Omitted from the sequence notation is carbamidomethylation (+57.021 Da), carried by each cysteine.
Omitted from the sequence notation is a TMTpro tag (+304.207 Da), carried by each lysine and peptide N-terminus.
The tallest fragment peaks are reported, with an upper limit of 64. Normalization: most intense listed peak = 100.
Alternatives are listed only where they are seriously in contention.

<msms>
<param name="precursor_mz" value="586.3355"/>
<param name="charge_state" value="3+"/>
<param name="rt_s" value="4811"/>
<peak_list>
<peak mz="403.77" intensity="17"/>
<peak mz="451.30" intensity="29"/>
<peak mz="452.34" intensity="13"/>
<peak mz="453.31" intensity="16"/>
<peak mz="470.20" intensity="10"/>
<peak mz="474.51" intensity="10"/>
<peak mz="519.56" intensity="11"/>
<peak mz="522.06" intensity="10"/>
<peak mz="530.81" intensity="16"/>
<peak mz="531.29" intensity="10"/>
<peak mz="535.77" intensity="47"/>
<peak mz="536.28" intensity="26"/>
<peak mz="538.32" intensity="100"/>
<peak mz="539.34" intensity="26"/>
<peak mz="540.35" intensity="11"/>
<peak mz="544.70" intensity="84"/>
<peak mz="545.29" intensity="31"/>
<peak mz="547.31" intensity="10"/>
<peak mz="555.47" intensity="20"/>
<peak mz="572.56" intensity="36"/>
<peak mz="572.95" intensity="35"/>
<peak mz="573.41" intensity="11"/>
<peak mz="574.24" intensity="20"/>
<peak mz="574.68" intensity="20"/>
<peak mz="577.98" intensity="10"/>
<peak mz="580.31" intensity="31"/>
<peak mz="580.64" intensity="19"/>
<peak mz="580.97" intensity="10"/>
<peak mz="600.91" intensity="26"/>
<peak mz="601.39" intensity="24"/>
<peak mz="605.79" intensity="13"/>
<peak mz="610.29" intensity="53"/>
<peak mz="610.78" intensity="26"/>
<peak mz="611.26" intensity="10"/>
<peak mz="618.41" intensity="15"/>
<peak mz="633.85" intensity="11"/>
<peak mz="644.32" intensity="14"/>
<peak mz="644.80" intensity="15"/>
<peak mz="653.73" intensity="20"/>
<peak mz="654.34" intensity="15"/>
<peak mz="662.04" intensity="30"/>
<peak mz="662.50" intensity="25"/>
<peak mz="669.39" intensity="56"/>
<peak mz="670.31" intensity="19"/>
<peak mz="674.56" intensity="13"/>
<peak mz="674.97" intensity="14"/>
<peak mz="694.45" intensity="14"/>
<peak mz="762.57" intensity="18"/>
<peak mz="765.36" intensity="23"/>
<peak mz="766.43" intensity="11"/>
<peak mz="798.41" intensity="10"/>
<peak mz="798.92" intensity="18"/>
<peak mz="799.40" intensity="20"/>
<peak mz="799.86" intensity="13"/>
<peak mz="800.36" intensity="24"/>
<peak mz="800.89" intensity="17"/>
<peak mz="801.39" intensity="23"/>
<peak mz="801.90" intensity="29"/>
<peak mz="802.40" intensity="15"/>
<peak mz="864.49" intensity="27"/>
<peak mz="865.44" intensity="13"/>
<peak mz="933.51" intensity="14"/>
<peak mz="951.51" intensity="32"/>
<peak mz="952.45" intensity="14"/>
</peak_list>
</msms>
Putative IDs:
- LEAFVSHMSK: 99%
Theoretical neutral mass: 1755.9839 Da
Precursor error: +0.5 ppm
Explained intensity: 41%
Bond coverage: 8 of 9
Residues whose order the peaks leave open: L1-E2
Assigned peaks: 451.30: y1; 535.77: b7-H2O^2; 538.32: y2; 539.34: y2 iso1; 544.70: b7^2; 547.31: b2; 580.31: precursor-H2O^3; 605.79: y8^2; 610.29: b8^2; 618.41: b3; 669.39: y3; 765.36: b4; 766.43: b4 iso1; 864.49: b5; 865.44: b5 iso1; 951.51: b6; 952.45: b6 iso1

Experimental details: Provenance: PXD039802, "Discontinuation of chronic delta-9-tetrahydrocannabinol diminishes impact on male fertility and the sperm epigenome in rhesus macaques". Origin (species): Macaca mulatta. Sample conditions: run type: fraction series; material: seminal fluid; mixed conditions: pre-THC, moderate THC, heavy THC and post-discontinuation samples plus pooled reference. Proteolytic enzyme: trypsin. Recorded on Orbitrap Fusion. Fragments were measured at unit resolution, so match them within 0.5 m/z.